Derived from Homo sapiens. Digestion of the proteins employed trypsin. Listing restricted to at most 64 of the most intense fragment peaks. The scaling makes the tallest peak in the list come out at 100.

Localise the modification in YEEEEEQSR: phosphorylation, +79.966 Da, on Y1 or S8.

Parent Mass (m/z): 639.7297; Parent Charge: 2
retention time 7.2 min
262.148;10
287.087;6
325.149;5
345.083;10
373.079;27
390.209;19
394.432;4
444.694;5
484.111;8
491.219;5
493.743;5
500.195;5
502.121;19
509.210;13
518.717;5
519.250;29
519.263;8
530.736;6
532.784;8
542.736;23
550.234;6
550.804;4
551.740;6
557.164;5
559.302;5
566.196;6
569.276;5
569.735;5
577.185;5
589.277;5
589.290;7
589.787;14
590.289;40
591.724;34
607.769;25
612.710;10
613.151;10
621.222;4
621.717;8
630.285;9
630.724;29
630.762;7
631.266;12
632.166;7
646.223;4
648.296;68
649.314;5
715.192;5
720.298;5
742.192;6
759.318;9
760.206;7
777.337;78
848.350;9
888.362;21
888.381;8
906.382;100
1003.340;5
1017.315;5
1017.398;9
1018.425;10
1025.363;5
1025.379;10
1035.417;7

Modification site Y1, peptide Y(ph)EEEEEQSR. On the basis of y5 at 648.296, y6 at 777.337 and y7 at 906.382, the site that fits is Y1, not S8.

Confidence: 0.99
Assigned peaks:
mz,ion
262.148,y2
345.083,a2
373.079,b2
390.209,y3
444.694,y7-18(2+)
484.111,b3-18
502.121,b3
509.210,y8-18(2+)
519.250,y4
613.151,b4-18
630.285,y5-18
630.724,precursor-18(2+)
631.266,y5-17
648.296,y5
742.192,b5-18
759.318,y6-18
760.206,b5
777.337,y6
888.362,y7-18
906.382,y7
1017.315,b7
1017.398,y8-18
1035.417,y8